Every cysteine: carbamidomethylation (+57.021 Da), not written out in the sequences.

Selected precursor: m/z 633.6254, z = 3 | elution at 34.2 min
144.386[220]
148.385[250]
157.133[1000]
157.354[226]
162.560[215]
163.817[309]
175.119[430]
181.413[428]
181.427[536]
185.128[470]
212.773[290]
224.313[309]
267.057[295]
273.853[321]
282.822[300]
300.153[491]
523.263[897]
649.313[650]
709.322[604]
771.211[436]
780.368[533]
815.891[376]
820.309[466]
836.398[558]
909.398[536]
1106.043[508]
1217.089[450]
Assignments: 175.119: y1 | 523.263: y4 | 709.322: y6 | 780.368: y7 | 909.398: y8 | 185.128: b2 | 300.153: b3 | 157.133: a2
Candidates, best first:
1. ALDLDSSCKEAADGYQR	0.90
Bond coverage: 7 of 16
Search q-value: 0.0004
Observed mass: 1897.854 Da

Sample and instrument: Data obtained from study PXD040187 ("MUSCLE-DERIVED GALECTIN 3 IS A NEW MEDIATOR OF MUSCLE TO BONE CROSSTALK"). The sample is from Mus musculus. Cell proteins acetone-precipitated, dissolved in urea, trypsin-digested, reduced with DTT, alkylated with IAA, C18 cleanup; C18 Hypersil Gold 90 min gradient; Q Exactive DDA top7, CID with ion-trap fragment spectra; spectral counting. Enzyme: trypsin. The peptides were measured on Q Exactive.